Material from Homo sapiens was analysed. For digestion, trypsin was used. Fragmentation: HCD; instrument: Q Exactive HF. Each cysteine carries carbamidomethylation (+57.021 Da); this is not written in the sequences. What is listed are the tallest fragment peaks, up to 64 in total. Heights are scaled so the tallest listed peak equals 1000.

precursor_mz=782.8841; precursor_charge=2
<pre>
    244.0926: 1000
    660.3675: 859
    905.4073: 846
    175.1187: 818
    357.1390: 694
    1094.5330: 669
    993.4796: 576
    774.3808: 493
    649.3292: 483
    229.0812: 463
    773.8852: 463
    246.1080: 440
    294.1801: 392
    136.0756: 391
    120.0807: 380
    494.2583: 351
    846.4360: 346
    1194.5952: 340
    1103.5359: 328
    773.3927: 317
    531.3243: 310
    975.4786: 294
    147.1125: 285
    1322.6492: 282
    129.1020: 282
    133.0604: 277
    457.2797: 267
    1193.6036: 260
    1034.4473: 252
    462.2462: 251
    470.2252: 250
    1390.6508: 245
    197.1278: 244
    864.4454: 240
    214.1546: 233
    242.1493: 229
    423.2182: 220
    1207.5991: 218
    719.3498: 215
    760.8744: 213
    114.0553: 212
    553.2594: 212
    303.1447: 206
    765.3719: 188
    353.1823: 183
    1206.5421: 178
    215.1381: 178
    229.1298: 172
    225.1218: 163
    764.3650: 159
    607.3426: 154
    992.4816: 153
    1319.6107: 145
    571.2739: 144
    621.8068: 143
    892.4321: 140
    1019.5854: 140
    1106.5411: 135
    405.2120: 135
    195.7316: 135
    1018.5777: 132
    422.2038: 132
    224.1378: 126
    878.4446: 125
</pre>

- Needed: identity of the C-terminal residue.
  Arginine, R.

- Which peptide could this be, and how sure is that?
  {"AAYRQEADEATLAR": 0.99}

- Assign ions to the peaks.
  y6 660.37
b8 905.41
y1 175.12
p-NH3^2 774.38
p-H2O^2 773.89
Imm-Y 136.08
y8 846.44
y10 1103.54
y5 531.32
y9 975.48
b9 1034.45
b4 462.25
b13 1390.65
b6 719.35
b10^2 553.26
b11 1206.54
y2-NH3 229.13
b12 1319.61
y11-NH3^2 621.81

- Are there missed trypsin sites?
  Yes, 1: after R4.

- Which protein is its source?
  Glial fibrillary acidic protein (GFAP, P14136), residues 170 to 183.

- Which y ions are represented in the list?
  y1, y5, y6, y8, y9 and y10.

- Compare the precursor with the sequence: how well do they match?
  m/z (calc) = 782.8893; error = -6.7 ppm.